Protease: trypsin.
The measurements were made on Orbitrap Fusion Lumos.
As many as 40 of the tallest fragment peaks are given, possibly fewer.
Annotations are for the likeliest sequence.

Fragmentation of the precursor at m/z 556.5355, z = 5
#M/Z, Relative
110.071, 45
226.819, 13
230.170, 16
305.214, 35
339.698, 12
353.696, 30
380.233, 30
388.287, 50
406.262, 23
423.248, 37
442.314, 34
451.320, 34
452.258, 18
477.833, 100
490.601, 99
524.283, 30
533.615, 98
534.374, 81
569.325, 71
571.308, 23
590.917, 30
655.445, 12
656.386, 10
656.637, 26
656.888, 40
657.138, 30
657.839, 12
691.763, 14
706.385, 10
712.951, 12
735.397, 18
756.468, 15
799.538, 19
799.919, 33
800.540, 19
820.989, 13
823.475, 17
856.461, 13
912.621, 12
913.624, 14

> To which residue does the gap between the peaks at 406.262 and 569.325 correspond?
Gap: 163.063 | Match: tyrosine (Y) | Residue mass: 163.063

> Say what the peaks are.
477.833 [y3 2+] | 490.601 [b7 3+] | 533.615 [b8 3+] | 534.374 [y4 2+] | 569.325 [b2] | 110.071 [Imm-H] | 423.248 [b5 3+] | 305.214 [cleaved tag] | 451.320 [y1] | 442.314 [y2 2+] | 799.919 [b8 2+] | 590.917 [y5 2+] | 353.696 [b3 2+] | 380.233 [b4 3+] | 406.262 [b1] | 571.308 [b9 3+] | 735.397 [b7 2+] | 452.258 [b6 3+] | 756.468 [y8 2+] | 691.763 [y10 3+] | 820.989 [y9 2+] | 856.461 [b9 2+] | 655.445 [y6 2+] | 712.951 [y7 2+] | 706.385 [b3]

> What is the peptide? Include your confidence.
#1 [+304.2071]-TYHK[+304.2071]ESDELIAK[+304.2071]K[+304.2071], probability 99%

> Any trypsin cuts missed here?
Number missed: 2, directly after K4 and K12.

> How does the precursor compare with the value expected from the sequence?
Error -0.8 ppm vs. calculated m/z 556.5359.

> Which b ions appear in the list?
b1, b2, b3, b4, b5, b6, b7, b8 and b9.